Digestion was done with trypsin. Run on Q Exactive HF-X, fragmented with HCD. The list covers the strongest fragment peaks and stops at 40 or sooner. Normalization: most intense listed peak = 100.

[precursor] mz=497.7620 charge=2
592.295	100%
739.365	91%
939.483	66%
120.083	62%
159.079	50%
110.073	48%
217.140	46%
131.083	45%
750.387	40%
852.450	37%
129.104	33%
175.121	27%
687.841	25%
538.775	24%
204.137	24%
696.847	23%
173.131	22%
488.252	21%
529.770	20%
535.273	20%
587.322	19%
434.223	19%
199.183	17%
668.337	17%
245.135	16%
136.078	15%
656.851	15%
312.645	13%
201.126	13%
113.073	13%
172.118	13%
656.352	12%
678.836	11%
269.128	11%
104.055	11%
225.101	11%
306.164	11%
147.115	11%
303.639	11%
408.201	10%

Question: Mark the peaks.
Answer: y1 at 175.12 | y4 at 488.25 | y5 at 587.32 | y6 at 750.39 | b2 at 245.14 | b3 at 408.20 | a2 at 217.14 | immonium M at 104.06 | immonium Y at 136.08

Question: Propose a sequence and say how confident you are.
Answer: MLYVSPER 98%
Probable second peptide in the scan: TGTGTHSLFGTQMR (3+, m/z 498.58): b2 at 159.08 | y2 at 306.16 | y3 at 434.22 | y4 at 535.27 | y5 at 592.30 | y6 at 739.37 | y7 at 852.45 | y8 at 939.48